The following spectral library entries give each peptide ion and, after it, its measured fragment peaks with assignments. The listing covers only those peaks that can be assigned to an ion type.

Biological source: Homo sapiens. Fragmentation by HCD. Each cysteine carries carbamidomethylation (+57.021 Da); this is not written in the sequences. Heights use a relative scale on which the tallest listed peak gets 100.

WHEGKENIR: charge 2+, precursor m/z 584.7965
110.072	97	imm. H
158.093	8	y1-NH3+
159.092	39	imm. W
175.119	100	y1+
186.124	13	internal GK
239.114	8	internal HE-CO
249.098	13	internal HE-H2O
267.109	13	internal HE
271.176	9	y2-NH3+
288.203	58	y2+
315.166	15	internal EGK
324.146	14	b2+
385.220	9	y3-NH3+
402.247	90	y3+
453.189	12	b3+
531.287	73	y4+
716.406	95	y6+
845.445	44	y7+
Confidence: high, 99%

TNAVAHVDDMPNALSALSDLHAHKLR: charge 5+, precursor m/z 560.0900
200.140	9	y3-NH3++
201.124	23	internal LS
212.104	56	internal PN
216.098	28	b2+
272.160	8	internal ALS
283.141	9	internal PNA
288.203	18	y2+
381.230	18	y6++
416.298	15	y3+
437.773	10	y7++
495.289	10	y8++
538.799	49	y9++
553.356	28	y4+
594.301	27	b6+
595.350	31	y10++
624.393	43	y5+
668.806	9	b13++
674.379	100	y12++
676.344	10	b7-NH3+
730.914	9	y13++
761.461	36	y6+
857.516	20	y7-NH3+
923.426	24	b9+
972.528	20	y8-NH3+
989.571	8	y8+
1054.468	71	b10+
1076.593	37	y9+
Confidence: high, 99%

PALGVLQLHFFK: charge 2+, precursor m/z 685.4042
110.072	13	imm. H
120.081	17	imm. F
129.103	18	y1-H2O+
130.086	7	y1-NH3+
141.103	60	a2+
147.113	12	y1+
157.134	5	internal AL-CO
169.097	100	b2+
185.129	4	internal AL
242.150	9	internal LQ
251.151	5	internal LH
257.140	4	internal HF-CO
270.182	8	internal LGV
282.182	24	b3+
285.135	15	internal HF
294.182	19	y2+
311.209	6	a4+
339.203	32	b4+
341.218	5	internal VLQ
379.208	4	internal QLH
410.278	18	a5+
432.203	4	internal HFF
438.271	17	b5+
441.251	21	y3+
465.284	9	b9++
492.296	5	internal LQLH
523.360	4	a6+
544.818	6	y9++
551.354	4	b6+
578.310	31	y4+
601.358	9	y10++
679.414	6	b7+
691.393	21	y5+
792.504	6	b8+
802.427	9	y6-NH3+
819.450	18	y6+
929.556	7	b9+
932.537	46	y7+
1031.611	11	y8+
1088.627	51	y9+
1201.715	27	y10+
1272.750	15	y11+
Confidence: high, 99%

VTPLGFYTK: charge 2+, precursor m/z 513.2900
120.081	7	imm. F
129.103	20	y1-H2O+
130.087	5	y1-NH3+
136.076	12	imm. Y
147.113	13	y1+
173.130	47	a2+
183.150	91	internal PL-CO
201.125	29	b2+
211.145	24	internal PL
230.151	4	y2-H2O+
248.162	26	y2+
268.167	6	internal PLG
368.162	5	internal GFY
411.227	20	y3+
413.232	12	y7++
415.237	10	internal PLGF
469.212	4	internal GFYT
558.299	6	y4+
578.299	4	internal PLGFY
597.315	5	y5-H2O+
615.316	100	y5+
679.349	4	internal PLGFYT
728.404	66	y6+
825.454	52	y7+
Confidence: high, 99%

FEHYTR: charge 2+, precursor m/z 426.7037
110.072	77	imm. H
112.087	4	imm. R-NH3
120.081	100	imm. F
136.076	6	imm. Y
157.108	3	y1-H2O+
158.093	8	y1-NH3+
175.119	48	y1+
237.123	4	internal YT-CO
249.098	26	internal EH-H2O
249.123	39	a2+
258.155	2	y2-H2O+
259.140	9	y2-NH3+
265.118	6	internal YT
267.109	8	internal EH
273.135	14	internal HY-CO
276.167	37	y2+
277.119	5	b2+
279.643	3	y4-H2O++
288.648	55	y4++
301.130	26	internal HY
344.164	13	y5-H2O++
396.165	6	b3-H2O+
402.178	2	internal HYT
414.178	7	b3+
421.222	5	y3-H2O+
422.203	8	y3-NH3+
439.230	99	y3+
559.264	5	y4-NH3+
576.289	68	y4+
687.319	4	y5-H2O+
705.331	15	y5+
Confidence: high, 99%